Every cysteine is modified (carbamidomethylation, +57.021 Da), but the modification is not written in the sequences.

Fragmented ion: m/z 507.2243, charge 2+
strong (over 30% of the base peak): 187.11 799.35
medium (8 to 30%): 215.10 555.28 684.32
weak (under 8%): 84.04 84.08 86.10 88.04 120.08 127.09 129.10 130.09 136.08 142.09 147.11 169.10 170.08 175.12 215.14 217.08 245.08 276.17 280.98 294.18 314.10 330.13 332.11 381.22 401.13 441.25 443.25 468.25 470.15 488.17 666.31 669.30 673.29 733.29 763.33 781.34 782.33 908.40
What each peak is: [(147.11, "y1 +K"), (294.18, "y2 +F"), (381.22, "y3 +S"), (468.25, "y4 +S"), (555.28, "y5 +S"), (684.32, "y6 +E"), (799.35, "y7 +D"), (215.10, "b2 +DV"), (330.13, "b3 +D"), (129.10, "y1-H2O"), (130.09, "y1-NH3"), (276.17, "y2-H2O"), (666.31, "y6-H2O"), (781.34, "y7-H2O"), (782.33, "y7-NH3"), (88.04, "a1"), (187.11, "a2"), (217.08, "int(ES)"), (245.08, "int(DE)"), (314.10, "int(DES-H2O)"), (332.11, "int(DES)"), (84.04, "immonium E-H2O"), (84.08, "immonium K-NH3"), (120.08, "immonium F")]
Possible peptides:
#1 DVDESSSFK (confidence 0.99)
Modified residues: none; Elemental formula: C42H64N10O19; Calculated monoisotopic mass: 1012.4349 Da; Precursor error: -0.9 ppm; Matched intensity: 86%; Backbone bonds with an ion: 7 of 8; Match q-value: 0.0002

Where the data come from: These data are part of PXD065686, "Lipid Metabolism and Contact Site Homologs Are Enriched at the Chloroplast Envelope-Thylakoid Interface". Sample species: Lathyrus oleraceus. The proteins had been digested by trypsin. Note that the instrument was Orbitrap Eclipse.